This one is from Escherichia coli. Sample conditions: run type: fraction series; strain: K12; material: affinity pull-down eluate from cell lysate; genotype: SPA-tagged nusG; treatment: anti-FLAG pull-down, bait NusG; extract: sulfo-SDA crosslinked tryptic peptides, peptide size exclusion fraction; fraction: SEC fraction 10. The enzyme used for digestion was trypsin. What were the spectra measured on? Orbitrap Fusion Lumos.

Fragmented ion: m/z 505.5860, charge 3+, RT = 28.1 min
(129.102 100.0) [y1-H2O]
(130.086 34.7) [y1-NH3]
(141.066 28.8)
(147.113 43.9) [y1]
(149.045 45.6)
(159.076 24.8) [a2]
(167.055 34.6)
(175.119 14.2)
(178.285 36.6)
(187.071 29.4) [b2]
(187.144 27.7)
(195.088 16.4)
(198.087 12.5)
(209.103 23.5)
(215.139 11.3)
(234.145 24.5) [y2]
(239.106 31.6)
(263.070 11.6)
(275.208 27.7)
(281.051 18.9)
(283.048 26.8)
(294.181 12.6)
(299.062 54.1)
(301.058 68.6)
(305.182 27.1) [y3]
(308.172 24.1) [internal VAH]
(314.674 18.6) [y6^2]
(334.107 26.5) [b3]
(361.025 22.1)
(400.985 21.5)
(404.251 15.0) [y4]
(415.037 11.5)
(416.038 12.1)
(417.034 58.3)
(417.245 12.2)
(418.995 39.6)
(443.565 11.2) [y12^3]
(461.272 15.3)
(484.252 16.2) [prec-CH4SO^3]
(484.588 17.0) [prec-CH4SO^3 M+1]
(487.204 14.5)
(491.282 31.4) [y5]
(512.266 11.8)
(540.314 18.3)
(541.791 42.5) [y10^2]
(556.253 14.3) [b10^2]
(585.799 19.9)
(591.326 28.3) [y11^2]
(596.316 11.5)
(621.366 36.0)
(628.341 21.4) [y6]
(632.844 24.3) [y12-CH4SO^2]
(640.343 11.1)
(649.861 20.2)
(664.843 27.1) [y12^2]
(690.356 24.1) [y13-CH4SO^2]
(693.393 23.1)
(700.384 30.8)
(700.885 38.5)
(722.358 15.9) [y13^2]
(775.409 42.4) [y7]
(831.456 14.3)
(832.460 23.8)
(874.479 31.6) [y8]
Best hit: ADM[Oxidation]VAHVFHSVASK
Conf.: 0.99
Other contenders: n/a
Mods: oxidation on M3 | Molecular formula: C66H103N19O20S | Intensity explained: 42% | Bonds covered: 12 of 13 | Protein match: Ubiquinone/menaquinone biosynthesis C-methyltransferase UbiE (ubiE, P0A888) | Residues: 22-35 | Taxon: Escherichia coli | Neutral mass: 1513.736 Da | Residues whose order the peaks leave open: A5-H6